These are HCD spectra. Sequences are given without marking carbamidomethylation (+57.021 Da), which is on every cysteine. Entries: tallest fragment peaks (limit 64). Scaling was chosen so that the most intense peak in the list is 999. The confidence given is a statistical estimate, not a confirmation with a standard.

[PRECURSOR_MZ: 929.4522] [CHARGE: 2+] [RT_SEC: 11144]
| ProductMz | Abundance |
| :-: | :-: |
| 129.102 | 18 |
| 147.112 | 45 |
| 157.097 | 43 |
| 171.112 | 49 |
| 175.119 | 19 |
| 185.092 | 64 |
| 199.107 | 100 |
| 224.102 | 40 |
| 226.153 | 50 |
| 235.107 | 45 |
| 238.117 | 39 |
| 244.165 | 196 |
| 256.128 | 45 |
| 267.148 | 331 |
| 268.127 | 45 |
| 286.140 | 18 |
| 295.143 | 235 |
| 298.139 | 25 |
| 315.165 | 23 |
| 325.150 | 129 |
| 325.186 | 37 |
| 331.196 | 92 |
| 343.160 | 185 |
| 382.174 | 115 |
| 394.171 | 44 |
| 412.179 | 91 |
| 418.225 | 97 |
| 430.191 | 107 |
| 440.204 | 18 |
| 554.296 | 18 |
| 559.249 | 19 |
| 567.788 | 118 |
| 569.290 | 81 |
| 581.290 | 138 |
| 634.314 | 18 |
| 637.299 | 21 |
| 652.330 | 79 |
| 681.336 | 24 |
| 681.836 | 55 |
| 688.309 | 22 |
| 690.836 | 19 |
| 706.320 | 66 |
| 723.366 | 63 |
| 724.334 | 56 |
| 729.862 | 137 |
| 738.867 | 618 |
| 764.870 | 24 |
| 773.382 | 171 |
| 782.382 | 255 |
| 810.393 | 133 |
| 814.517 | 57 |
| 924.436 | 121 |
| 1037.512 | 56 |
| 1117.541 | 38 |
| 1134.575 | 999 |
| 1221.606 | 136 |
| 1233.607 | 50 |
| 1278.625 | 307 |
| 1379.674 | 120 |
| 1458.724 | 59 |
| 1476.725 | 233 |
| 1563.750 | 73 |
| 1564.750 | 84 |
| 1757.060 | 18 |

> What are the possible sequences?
{"FFSPTGSPLNSAAYSSPK": "confident, 99%"}

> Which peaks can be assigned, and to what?
y1-18 at 129.102, y1 at 147.112, int(SP-28) at 157.097, int(PT-28) at 171.112, int(SP) at 185.092, int(PT) at 199.107, y2-18 at 226.153, int(FS) at 235.107, int(PTG-18) at 238.117, y2 at 244.165, int(PTG) at 256.128, a2 at 267.148, int(SPT-18) at 268.127, int(SPT) at 286.140, b2 at 295.143, int(LNS) at 315.165, int(PLN) at 325.186, y3 at 331.196, int(SPTG) at 343.160, b3 at 382.174, y4 at 418.225, y11^2 at 567.788, y5 at 581.290, y6-18 at 634.314, b6 at 637.299, y6 at 652.330, y14-18^2 at 681.336, b7-18 at 706.320, y7 at 723.366, b7 at 724.334, y15-18^2 at 729.862, y15^2 at 738.867, y16-18^2 at 773.382, y16^2 at 782.382, y8 at 810.393, y9 at 924.436, y10 at 1037.512, y11 at 1134.575, y12 at 1221.606, y13 at 1278.625, y14 at 1379.674, y15-18 at 1458.724, y15 at 1476.725, y16 at 1563.750, y16 iso1 at 1564.750